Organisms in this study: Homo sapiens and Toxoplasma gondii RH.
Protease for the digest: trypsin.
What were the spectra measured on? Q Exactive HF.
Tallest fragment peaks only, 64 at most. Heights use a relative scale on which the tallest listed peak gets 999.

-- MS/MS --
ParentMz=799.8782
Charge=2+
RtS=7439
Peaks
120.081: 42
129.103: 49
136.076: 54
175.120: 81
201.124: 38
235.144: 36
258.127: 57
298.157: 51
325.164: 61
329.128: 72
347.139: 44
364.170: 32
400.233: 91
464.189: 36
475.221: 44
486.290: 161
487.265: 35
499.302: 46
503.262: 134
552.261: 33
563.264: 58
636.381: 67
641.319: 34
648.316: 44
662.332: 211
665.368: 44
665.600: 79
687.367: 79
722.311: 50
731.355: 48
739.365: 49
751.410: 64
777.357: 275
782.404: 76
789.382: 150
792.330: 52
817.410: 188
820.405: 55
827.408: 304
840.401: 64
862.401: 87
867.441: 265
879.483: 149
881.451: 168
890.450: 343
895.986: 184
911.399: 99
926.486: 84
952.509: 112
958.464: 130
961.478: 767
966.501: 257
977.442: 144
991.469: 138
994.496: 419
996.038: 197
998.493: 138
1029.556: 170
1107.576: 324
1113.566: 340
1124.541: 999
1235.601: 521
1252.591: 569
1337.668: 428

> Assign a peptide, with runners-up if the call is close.
C[+57.0215]SVQYALDVVC[+57.0215]ER
Confidence: fairly confident

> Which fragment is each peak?
immonium Y at 136.076; y1 at 175.120; b3-H2O at 329.128; b3 at 347.139; y3 at 464.189; y4 at 563.264; y5 at 662.332; y6 at 777.357; y7 at 890.450; y8 at 961.478; y9 at 1124.541; y10 at 1252.591

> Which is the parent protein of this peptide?
DNA-directed RNA polymerase II RPB3 (BN1205_036050, B6KGB1, Toxoplasma gondii), residues 240 to 252.